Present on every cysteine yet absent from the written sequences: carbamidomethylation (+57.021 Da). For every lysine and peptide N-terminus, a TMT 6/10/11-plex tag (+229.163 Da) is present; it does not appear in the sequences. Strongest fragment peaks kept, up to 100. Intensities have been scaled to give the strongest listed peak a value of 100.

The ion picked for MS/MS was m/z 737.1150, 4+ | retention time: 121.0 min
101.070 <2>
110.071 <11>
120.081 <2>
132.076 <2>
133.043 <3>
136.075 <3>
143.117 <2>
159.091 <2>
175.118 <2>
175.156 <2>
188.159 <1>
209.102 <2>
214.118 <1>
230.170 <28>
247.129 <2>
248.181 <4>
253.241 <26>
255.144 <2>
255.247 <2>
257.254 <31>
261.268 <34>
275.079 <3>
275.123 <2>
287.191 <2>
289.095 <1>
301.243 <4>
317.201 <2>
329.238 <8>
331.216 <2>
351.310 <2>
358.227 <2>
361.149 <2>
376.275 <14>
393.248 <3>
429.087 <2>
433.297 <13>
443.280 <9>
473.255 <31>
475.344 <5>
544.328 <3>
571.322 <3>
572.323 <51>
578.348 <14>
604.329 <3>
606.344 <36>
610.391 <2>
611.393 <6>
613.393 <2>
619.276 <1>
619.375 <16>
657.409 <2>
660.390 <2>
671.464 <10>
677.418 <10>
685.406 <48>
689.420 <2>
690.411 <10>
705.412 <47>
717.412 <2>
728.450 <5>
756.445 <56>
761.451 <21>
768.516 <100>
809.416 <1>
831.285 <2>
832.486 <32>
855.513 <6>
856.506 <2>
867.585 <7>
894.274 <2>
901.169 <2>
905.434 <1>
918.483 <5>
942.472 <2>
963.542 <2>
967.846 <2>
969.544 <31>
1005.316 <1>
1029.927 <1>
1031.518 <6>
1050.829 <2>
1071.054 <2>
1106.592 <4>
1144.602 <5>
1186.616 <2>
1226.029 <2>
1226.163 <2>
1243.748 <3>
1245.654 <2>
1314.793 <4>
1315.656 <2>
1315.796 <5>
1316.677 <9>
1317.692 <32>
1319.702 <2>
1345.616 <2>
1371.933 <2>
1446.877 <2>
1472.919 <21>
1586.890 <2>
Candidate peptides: {"GADVLAVNCQGYCAMHHAAAWGK": 0.99}
Elemental formula: C122[13C]8H199N35[15N]2O35S3; Source protein: Ankyrin repeat domain-containing protein 45 (MGAL_10B010104, A0A8B6HE85); Protein positions: 108-130; Observed mass: 2944.431 Da; Stretches of unproven order: N8-H17
Annotated peaks: imm(Q) = 101.070, imm(H) = 110.071, imm(C(cam)) = 133.043, imm(Y) = 136.075, imm(W) = 159.091, int(AAA) = 214.118, cleaved tag = 230.170, b1+ = 287.191, b2+ = 358.227, y1+ = 376.275, y2+ = 433.297, b3+ = 473.255, a4+ = 544.328, b4+ = 572.323, y3+ = 619.375, a5+ = 657.409, b5+ = 685.406, y4+ = 690.411, a6+ = 728.450, b6+ = 756.445, y5+ = 761.451, y6+ = 832.486, b7+ = 855.513

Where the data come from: This one is from Mytilus galloprovincialis. The proteins had been digested by trypsin. The mass spectrometer was LTQ Orbitrap Elite.